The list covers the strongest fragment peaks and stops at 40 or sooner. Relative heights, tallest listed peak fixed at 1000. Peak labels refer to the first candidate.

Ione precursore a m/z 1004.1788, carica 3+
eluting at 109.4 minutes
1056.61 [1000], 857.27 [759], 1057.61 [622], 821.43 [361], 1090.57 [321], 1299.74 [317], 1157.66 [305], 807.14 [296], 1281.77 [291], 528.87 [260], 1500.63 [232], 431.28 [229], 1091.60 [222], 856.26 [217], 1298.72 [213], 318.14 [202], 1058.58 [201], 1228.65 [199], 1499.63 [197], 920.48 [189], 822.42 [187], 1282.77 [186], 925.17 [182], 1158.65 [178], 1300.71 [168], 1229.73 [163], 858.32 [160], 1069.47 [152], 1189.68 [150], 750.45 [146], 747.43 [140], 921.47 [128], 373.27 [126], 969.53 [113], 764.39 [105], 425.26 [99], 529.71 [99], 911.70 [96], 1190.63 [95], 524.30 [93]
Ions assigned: 747.43 y7; 1056.61 y10; 528.87 y10^2+; 1157.66 y11; 1228.65 y12; 1299.74 y13; 318.14 b3; 1499.63 b14; 750.45 b14^2+; 807.14 b15^2+; 856.26 b16^2+; 1189.68 b23^2+; 431.28 b4 or y4-NH3; 1281.77 y25-H2O^2+ or y13-H2O; 1057.61 y10 isotope; 1158.65 y11 isotope; 1229.73 y12 isotope; 1300.71 y13 isotope
Best match: GYPLPDDSEDPVVDIVAATPVINGQSLTK
Certainty: 0.90
Error: -1.2 ppm
Share of listed intensity explained: 54%
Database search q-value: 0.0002
Protein's organism: Mus musculus
Observed mass: 3009.515 Da

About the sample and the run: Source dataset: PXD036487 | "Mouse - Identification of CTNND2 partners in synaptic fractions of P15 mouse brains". Sampled organism(s): Mus musculus. Sample conditions: strain: Swiss; material: brain synaptic membrane fraction; time: postnatal day 15. The protein sample was treated with trypsin for digestion. Spectra from Orbitrap Fusion, fragmentation method HCD. Low-resolution MS/MS; allow 0.5 m/z on fragment masses.